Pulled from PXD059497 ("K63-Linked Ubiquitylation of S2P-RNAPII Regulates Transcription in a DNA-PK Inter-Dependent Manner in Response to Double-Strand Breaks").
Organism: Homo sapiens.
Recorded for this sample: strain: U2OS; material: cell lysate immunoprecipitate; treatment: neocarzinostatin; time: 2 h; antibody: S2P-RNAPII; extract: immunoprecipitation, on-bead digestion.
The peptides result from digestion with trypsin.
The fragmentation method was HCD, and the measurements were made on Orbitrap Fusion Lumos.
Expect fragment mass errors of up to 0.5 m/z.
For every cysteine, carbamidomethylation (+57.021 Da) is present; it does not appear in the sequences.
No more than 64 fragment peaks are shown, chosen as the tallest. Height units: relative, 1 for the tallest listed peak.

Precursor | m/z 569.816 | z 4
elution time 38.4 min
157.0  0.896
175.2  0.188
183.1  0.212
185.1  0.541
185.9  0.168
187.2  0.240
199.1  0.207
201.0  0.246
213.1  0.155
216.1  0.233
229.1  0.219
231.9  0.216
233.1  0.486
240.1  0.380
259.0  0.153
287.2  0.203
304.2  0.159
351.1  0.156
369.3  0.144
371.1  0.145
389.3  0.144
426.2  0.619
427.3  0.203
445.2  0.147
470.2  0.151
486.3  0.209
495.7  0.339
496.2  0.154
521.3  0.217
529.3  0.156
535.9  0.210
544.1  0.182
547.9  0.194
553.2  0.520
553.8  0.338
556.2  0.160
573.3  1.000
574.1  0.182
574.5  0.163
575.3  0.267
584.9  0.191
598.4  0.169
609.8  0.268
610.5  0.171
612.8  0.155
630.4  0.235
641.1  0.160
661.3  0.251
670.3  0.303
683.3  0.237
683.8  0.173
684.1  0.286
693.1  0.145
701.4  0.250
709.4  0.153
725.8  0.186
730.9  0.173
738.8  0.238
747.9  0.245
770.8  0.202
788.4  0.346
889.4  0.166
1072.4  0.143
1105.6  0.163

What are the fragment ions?
157.0 is a2 or y1-18 | 175.2 is y1 | 185.1 is b2 | 287.2 is y5^2 | 369.3 is y3 or y10^3 | 426.2 is y4 | 427.3 is y4 13C | 445.2 is y8^2 | 495.7 is y9^2 | 553.2 is y10^2 | 573.3 is y5 | 574.1 is y5 13C | 609.8 is y11^2 | 670.3 is b6 | 683.3 is y12^2 or y6-18 | 701.4 is y6 | 747.9 is y13^2 | 788.4 is y7 | 889.4 is y8 | 1105.6 is y10

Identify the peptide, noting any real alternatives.
ALEKIDLKFIDTTSKFGHGR [firm]

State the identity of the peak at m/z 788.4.
The peak at m/z 788.4 is y7: the last 7 residues (SKFGHGR), charge 1+.

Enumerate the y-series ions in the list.
y1, y4, y5, y6, y7, y8, y9, y10, y11 and y13.